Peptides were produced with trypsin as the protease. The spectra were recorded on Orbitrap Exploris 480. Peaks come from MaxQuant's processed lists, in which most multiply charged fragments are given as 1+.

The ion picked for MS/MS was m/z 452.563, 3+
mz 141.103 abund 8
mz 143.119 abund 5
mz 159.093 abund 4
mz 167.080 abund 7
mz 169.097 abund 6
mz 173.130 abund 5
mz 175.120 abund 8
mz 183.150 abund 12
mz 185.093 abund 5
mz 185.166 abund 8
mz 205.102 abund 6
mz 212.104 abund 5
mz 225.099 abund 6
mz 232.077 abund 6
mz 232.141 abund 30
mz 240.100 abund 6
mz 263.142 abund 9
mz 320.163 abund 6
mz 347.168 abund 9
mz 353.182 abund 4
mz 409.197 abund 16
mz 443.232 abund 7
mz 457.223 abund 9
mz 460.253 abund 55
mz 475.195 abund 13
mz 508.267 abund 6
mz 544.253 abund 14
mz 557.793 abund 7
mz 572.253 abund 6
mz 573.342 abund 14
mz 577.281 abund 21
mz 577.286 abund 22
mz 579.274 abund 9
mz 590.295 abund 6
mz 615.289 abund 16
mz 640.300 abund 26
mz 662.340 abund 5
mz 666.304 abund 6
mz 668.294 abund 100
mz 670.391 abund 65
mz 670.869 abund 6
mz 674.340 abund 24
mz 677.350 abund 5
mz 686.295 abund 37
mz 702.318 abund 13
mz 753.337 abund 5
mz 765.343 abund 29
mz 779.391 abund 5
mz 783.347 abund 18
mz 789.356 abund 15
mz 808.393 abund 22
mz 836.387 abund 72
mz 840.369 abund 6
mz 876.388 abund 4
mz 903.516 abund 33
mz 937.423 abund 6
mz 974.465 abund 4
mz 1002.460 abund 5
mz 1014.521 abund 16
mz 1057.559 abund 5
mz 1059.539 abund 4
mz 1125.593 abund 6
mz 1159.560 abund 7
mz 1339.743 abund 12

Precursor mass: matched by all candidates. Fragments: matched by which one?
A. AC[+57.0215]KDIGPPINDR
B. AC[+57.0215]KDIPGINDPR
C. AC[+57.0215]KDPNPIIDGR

C, which is AC[+57.0215]KDPNPIIDGR. Matched b and y ions: 3 for A, 3 for B and 11 for C.

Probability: 0.99
Ions assigned: y6 at 670.391; y4 at 460.253; b6 at 686.295; y2 at 232.141; b7-H2O at 765.343; b7 at 783.347; a5 at 544.253; y5 at 573.342; b4 at 475.195; y3 at 347.168; y1 at 175.120; b2 at 232.077; b5 at 572.253; internal PN at 212.104